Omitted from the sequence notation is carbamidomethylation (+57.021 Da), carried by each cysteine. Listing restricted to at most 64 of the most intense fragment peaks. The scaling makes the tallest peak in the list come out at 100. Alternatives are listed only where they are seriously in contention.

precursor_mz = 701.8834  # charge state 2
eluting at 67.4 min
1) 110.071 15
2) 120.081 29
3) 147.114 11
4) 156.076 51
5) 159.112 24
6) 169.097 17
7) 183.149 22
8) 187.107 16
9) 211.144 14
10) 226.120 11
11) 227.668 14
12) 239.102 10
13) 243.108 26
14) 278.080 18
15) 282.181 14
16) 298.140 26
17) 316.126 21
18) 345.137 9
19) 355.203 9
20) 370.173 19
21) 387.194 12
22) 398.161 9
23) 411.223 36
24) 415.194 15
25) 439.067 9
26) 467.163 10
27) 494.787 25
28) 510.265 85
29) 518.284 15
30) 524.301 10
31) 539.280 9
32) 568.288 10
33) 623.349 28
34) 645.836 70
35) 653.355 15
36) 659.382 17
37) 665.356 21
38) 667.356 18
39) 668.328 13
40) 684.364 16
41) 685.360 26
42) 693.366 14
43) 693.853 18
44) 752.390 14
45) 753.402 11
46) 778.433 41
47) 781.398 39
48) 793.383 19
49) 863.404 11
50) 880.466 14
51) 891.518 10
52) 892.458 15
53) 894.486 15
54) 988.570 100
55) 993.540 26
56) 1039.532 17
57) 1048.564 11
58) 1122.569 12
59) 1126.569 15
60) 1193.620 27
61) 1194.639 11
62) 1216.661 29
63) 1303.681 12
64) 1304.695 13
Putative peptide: VSGGNPILFELEK
P(correct): 99%
Not ruled out: -
PTMs: none; Chemical formula: C64H103N15O20; Calculated mass: 1401.7504 Da; Bonds covered: 8 of 12; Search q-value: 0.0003; Protein match: Eukaryotic translation initiation factor 2D (EIF2D, P41214); Location: 65-77; Neutral mass: 1401.752 Da; Cleavage: one end was not made by the enzyme
Peak assignments:
y1	147.11
y4	518.28
y5	665.36
y6	778.43
y7	891.52
y8	988.57
y8^2	494.79
y11	1216.66
y12	1303.68
b2	187.11
b5	415.19
b2-H2O	169.10
b3-H2O	226.12
b5-NH3	398.16
a2	159.11
p-NH3^2	693.37
int. SGGN	316.13
Imm-F	120.08
y12 isotope	1304.70

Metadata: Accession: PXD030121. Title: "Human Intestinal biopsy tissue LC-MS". The biological source of the sample is Homo sapiens. Conditions of this sample: material: colon biopsy tissue; clinical group: severe ulcerative colitis; treatment: none (no infliximab history). The digest was prepared with trypsin. MS/MS on Orbitrap Exploris 480, fragmentation by HCD.